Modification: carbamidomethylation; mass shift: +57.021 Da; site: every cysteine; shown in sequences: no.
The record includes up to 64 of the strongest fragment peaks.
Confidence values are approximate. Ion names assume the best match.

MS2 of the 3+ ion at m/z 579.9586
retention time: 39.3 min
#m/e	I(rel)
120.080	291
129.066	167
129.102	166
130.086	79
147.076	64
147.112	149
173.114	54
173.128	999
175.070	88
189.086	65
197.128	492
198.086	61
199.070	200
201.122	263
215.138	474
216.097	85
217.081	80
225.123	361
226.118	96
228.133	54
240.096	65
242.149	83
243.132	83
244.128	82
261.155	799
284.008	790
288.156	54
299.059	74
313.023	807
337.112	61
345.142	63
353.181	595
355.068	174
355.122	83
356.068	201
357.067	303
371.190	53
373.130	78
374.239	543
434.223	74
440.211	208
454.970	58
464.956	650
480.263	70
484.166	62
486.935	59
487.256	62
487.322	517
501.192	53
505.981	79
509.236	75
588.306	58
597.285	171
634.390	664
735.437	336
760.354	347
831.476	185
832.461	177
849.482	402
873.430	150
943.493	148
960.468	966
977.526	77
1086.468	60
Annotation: 120.080 [imm F], 129.102 [y1-H2O+], 130.086 [y1-NH3+], 147.076 [internal SS-CO], 147.112 [y1+], 175.070 [internal SS], 189.086 [internal SE-CO], 198.086 [internal QS-H2O], 199.070 [internal SE-H2O], 215.138 [a2+], 216.097 [internal QS], 217.081 [internal SE], 225.123 [b2-H2O+], 228.133 [internal IN], 242.149 [internal LQ], 243.132 [b2+], 244.128 [y2-NH3+], 261.155 [y2+], 345.142 [internal SEQ], 353.181 [b3-H2O+], 371.190 [b3+], 374.239 [y3+], 440.211 [b4-H2O+], 480.263 [y8-H2O++], 487.322 [y4+], 588.306 [y10-H2O++], 634.390 [y5+], 735.437 [y6+], 831.476 [y7-H2O+], 832.461 [y7-NH3+], 849.482 [y7+], 977.526 [y8+], 1086.468 [b10-H2O+]
Likeliest peptide: ELQSSSEQNTFLINK, 99%
Modified residues: none; Calculated monoisotopic mass: 1736.8581 Da; Share of listed intensity explained: 49%; Bonds covered: 10 of 14; Protein: Centrosomal protein of 83 kDa (CEP83, Q9Y592); Observed mass: 1736.854 Da

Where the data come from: organism=Homo sapiens. The digest was prepared with trypsin. Which fragmentation method? HCD.